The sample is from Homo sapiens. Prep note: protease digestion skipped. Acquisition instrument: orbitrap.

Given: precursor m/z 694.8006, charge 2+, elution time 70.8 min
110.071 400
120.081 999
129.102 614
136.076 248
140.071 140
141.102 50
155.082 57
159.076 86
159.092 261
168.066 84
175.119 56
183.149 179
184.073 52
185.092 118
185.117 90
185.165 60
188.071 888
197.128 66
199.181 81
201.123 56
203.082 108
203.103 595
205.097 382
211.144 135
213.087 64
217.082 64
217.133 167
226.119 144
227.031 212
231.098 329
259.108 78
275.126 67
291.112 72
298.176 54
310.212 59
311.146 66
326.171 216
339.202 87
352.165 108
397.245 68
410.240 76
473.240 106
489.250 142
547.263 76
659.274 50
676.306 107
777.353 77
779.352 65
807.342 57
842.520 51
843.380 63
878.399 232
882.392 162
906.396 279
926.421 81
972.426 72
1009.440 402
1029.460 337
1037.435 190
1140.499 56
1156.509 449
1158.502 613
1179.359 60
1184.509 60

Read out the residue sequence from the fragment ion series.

Neutral mass 1387.587 Da (precursor m/z 694.8006, 2+).

y ladder from the C-terminus, baseline water + proton = 19.018:
y1 205.097: +186.079 = W
y2 352.165: +147.068 = F
y? 882.392: +530.227 = residues left unassigned
y? 1029.460: +147.068 = F
y? 1158.502: +129.042 = E
The last y ion falls 230.09 short of MH+, which corresponds to possibly E + T, or M + V (order not shown)

b series, N-terminal end first, starting from the mass of a proton (1.007):
b2 231.098: +230.091 = possibly E + T, or M + V (order not shown)
b? 777.353: +546.255 = residues left unassigned
b? 906.396: +129.043 = E
b? 1037.435: +131.039 = M
b? 1184.509: +147.074 = F
Step from the final b ion to the whole peptide (MH+ - H2O): 186.07 = W

Given the precursor mass, the b ion at 777.353 and the y ion at 882.392 break bonds that are 270.14 apart: possibly N + R (order not shown)

Together the steps give [230.091]EF[270.14]EMFW, with each open stretch written as its mass.

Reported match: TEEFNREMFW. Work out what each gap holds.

The gap of 230.091 is TE, calculated 230.090.
The gap of 270.14 is NR, calculated 270.144.
Total: 1387.587 Da calculated, 1387.587 Da from the precursor.

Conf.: 99%
Interpreted peaks: y1 205.10; y2 352.17; y6 882.39; y7 1029.46; y8 1158.50; b2 231.10; b6 777.35; b7 906.40; b8 1037.44; b9 1184.51; y8-H2O 1140.50; b2-H2O 213.09; a2 203.10; a7 878.40; a8 1009.44; a9 1156.51; internal-EFNR 547.26; immonium F 120.08; immonium W 159.09